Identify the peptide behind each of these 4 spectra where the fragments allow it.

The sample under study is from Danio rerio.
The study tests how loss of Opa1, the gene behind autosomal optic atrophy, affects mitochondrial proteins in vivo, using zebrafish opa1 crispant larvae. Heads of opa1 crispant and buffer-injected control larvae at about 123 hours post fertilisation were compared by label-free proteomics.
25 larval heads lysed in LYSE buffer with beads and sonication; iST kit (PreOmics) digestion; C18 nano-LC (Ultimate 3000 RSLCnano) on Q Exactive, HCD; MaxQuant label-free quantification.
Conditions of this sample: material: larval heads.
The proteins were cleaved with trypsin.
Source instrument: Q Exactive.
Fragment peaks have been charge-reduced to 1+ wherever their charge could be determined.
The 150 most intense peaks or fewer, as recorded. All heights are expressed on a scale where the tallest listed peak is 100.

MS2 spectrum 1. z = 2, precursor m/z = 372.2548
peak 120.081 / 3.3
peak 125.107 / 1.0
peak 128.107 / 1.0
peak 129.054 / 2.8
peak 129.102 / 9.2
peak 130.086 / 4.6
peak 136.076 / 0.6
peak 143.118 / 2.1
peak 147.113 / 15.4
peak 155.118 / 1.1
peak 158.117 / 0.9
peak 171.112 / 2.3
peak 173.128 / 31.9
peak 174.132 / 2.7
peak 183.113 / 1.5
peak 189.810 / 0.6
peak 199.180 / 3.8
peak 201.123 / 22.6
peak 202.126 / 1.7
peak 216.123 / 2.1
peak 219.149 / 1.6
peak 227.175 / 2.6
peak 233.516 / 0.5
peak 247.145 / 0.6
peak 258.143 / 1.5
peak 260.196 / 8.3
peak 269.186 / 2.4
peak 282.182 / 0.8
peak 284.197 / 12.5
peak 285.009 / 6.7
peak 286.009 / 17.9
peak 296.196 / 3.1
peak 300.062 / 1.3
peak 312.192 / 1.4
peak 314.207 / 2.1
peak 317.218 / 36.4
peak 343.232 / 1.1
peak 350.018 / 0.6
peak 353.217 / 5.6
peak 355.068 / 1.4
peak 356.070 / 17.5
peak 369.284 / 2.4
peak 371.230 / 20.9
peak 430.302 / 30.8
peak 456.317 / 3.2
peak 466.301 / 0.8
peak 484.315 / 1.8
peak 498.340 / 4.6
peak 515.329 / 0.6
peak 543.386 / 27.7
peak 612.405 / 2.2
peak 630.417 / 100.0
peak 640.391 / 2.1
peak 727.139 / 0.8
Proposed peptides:
1. ISIIGLK - 85%
2. ISILGIK - 5%
I/L variants: identical fragment masses.
Elemental formula: C35H66N8O9
Share of listed intensity explained: 81%
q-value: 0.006
Neutral mass: 742.495 Da
Order taken from the database: none
Annotated peaks for the first candidate:
129.102	y1-18
130.086	y1-17
143.118	int IG-28
147.113	y1
171.112	int IG
173.128	a2
174.132	a2 isotope
183.113	b2-18
199.180	int II-28
201.123	b2
202.126	b2 isotope
227.175	int II
260.196	y2
284.197	int IIG
296.196	b3-18
314.207	b3
317.218	y3
371.230	int SIIG
430.302	y4
456.317	a5
466.301	b5-18
484.315	b5
543.386	y5
612.405	y6-18
630.417	y6

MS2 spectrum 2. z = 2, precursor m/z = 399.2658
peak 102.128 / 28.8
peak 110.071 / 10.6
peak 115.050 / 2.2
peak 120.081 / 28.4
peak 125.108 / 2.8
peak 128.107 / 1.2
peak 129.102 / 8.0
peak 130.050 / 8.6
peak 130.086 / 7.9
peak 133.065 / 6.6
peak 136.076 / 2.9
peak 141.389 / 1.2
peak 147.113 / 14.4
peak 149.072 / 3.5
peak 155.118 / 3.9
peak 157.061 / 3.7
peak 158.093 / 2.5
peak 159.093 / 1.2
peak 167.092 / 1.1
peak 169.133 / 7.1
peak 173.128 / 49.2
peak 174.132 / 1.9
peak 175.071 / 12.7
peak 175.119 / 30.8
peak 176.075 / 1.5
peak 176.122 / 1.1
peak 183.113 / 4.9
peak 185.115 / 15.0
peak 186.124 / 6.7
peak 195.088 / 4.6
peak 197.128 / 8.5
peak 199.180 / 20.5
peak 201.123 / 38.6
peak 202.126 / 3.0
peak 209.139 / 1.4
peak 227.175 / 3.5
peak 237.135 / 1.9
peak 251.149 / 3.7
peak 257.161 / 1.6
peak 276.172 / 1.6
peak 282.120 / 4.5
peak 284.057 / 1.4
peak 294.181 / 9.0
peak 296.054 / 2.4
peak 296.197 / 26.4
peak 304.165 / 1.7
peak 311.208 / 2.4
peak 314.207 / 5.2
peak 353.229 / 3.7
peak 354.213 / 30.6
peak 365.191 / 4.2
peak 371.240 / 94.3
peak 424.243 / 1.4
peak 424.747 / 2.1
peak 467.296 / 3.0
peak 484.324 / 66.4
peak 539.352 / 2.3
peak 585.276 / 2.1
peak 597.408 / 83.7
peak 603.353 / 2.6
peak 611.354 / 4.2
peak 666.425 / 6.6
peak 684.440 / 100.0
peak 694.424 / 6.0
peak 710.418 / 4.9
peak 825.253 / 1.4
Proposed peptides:
1. LSIIPVR - 85%
2. none of these - 15%
Elemental formula: C37H68N10O9
Share of listed intensity explained: 71%
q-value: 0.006
Neutral mass: 796.517 Da
Order taken from the database: P5-V6
Annotated peaks:
158.093	y1-17
169.133	int PV-28
173.128	a2
174.132	a2 isotope
175.119	y1
176.122	y1 isotope
183.113	b2-18
197.128	int PV
199.180	int II-28
201.123	b2
202.126	b2 isotope
227.175	int II
257.161	y2-17
296.197	b3-18
314.207	b3
353.229	y3-18
354.213	y3-17
371.240	y3
467.296	y4-17
484.324	y4
597.408	y5
666.425	y6-18
684.440	y6

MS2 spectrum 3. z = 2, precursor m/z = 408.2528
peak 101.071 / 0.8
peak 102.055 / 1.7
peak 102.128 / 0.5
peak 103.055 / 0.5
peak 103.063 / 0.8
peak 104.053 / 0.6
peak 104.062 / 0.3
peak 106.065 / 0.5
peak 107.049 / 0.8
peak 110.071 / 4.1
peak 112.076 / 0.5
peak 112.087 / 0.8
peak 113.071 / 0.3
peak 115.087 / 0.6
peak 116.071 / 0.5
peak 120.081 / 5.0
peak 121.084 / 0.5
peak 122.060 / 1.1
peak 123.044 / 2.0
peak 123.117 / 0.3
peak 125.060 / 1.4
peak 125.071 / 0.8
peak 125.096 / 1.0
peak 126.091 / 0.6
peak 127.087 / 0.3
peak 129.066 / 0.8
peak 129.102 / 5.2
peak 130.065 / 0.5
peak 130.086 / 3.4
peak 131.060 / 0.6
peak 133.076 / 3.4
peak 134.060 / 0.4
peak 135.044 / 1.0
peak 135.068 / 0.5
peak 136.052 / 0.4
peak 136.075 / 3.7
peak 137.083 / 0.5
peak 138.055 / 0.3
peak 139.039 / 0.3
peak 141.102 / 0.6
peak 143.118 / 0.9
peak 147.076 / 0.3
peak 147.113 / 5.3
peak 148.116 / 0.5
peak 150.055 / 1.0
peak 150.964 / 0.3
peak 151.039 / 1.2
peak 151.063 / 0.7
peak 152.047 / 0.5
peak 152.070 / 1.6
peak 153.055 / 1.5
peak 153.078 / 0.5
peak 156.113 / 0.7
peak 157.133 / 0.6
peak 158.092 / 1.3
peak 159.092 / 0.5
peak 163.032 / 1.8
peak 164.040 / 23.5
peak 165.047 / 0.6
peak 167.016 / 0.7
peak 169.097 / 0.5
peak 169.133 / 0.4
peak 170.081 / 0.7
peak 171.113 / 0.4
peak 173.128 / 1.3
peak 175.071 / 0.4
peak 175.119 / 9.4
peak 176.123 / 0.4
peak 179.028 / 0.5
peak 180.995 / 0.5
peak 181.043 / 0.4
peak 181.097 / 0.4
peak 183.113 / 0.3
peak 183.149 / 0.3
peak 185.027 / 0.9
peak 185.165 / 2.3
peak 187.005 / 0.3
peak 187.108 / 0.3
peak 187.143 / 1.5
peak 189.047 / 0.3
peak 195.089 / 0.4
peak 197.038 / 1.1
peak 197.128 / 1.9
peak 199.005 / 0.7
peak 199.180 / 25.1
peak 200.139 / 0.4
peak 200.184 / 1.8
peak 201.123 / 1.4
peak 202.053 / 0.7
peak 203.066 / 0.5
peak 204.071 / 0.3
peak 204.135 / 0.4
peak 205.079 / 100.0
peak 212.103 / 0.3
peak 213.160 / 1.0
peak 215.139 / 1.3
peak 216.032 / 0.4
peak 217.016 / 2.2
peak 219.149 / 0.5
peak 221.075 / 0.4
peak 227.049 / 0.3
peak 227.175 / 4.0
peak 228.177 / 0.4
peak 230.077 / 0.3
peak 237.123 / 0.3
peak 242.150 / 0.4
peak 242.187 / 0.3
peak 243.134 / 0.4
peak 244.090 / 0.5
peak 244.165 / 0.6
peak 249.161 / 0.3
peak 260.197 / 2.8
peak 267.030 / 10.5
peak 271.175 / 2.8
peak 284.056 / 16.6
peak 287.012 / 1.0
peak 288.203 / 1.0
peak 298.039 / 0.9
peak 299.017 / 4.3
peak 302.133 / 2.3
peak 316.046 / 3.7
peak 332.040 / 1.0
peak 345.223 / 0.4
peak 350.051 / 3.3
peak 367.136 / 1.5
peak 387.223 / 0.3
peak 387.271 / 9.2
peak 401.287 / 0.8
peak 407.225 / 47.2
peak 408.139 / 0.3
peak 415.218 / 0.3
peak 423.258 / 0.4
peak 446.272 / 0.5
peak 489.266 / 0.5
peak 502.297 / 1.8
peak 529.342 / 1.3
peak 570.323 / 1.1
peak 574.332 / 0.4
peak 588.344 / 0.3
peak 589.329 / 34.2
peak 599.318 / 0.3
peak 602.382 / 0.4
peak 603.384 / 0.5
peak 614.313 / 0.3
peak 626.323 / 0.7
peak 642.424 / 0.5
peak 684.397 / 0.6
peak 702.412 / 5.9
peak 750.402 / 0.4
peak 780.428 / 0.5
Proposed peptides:
1. LISDVIR - 95%
Elemental formula: C36H66N10O11
Share of listed intensity explained: 24%
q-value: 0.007
Neutral mass: 814.491 Da
Order taken from the database: none
Annotated peaks:
112.087	imm(R-17)
158.092	y1-17
175.119	y1
176.123	y1 isotope
199.180	a2
200.184	a2 isotope
227.175	b2
228.177	b2 isotope
271.175	y2-17
288.203	y2
302.133	int SDV
387.271	y3
415.218	int ISDV
502.297	y4
589.329	y5
684.397	y6-18
702.412	y6

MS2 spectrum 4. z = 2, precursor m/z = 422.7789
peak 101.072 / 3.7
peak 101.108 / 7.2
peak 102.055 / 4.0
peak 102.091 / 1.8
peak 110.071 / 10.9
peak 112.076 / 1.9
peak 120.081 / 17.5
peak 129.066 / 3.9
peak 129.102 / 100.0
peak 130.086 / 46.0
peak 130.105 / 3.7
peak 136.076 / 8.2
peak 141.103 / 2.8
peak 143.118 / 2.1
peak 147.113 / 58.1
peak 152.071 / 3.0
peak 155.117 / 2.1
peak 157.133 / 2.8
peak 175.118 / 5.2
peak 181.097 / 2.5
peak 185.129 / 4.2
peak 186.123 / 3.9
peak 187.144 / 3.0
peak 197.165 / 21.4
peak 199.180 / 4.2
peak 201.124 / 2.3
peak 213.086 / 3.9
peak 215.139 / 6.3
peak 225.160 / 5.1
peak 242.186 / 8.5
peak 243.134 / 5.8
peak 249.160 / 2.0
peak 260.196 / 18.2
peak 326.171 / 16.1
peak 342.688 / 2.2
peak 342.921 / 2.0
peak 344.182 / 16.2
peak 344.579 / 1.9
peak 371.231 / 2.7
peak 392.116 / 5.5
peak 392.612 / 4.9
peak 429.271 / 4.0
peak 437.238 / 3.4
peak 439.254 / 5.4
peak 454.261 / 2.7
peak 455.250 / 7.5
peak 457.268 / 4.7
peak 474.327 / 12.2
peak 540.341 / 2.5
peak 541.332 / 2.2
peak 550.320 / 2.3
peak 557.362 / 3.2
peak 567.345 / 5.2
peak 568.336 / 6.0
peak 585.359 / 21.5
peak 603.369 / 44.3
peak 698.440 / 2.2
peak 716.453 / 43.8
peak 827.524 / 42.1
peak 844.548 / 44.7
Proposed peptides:
1. KIETLLK - 75%
2. none of these - 25%
Neutral mass: 843.543 Da
Annotated peaks:
101.108	a1
102.055	imm(E)
129.102	y1-18
130.086	y1-17
130.105	y1-18 isotope
147.113	y1
187.144	int TL-28
215.139	int TL
225.160	b2-17
242.186	b2
243.134	int IE
260.196	y2
326.171	int IET-18
344.182	int IET
371.231	b3
454.261	b4-18
455.250	b4-17
457.268	int IETL
474.327	y4
557.362	a5
567.345	b5-18
568.336	b5-17
585.359	b5
603.369	y5
698.440	b6
716.453	y6
844.548	prec